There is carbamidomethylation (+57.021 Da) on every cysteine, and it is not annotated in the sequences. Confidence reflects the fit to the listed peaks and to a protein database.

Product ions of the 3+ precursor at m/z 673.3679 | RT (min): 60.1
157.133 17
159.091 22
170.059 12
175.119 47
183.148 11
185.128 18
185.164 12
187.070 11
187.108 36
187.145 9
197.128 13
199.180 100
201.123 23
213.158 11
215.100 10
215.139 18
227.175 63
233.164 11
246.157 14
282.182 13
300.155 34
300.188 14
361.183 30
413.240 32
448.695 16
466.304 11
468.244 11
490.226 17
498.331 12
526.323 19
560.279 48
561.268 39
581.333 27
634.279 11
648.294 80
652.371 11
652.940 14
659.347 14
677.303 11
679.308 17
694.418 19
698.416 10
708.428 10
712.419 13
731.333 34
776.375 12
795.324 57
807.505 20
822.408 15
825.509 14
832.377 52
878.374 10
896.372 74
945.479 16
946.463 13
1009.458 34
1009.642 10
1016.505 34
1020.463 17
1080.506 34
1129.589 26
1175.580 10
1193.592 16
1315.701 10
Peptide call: LLADILSVLALTM[+15.9949]SAEGER, high, 99%
Mods: oxidation on M13 | Chemical formula: C87H152N22O30S | Calculated mass: 2017.0765 Da | Precursor mass error: +2.6 ppm | Share of listed intensity explained: 73% | Cleavages seen: 13 of 18 | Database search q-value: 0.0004 | Order not shown by the fragments: A3-D4, L6-V8, G17-E18
Peak annotations: 157.133 [int LA-CO] | 175.119 [y1+] | 185.128 [int LA] | 185.164 [int VL-CO] | 187.070 [int AD] | 187.108 [int SV] | 187.145 [int LT-CO] | 197.128 [int LT-H2O] | 199.180 [a2+] | 201.123 [int LS] | 213.158 [int VL] | 215.139 [int LT] | 227.175 [b2+] | 300.155 [int LAD] | 361.183 [y3+] | 413.240 [b4+] | 448.695 [y8++] | 490.226 [y4+] | 498.331 [a5+] | 526.323 [b5+] | 561.268 [y5+] | 648.294 [y6+] | 708.428 [b7-H2O+] | 731.333 [y7-CH4SO+] | 795.324 [y7+] | 807.505 [b8-H2O+] | 825.509 [b8+] | 832.377 [y8-CH4SO+] | 878.374 [y8-H2O+] | 896.372 [y8+] | 1009.458 [y9+] | 1009.642 [b10+] | 1016.505 [y10-CH4SO+] | 1080.506 [y10+] | 1129.589 [y11-CH4SO+] | 1175.580 [y11-H2O+] | 1193.592 [y11+]

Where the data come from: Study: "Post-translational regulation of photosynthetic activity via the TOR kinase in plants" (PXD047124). Origin (species): Nicotiana benthamiana. Sample conditions: material: leaf; treatment: biotin labelling; time: 30 min; extract: streptavidin enrichment of biotinylated proteins. Protease used: trypsin. Instrument: Q Exactive, HCD.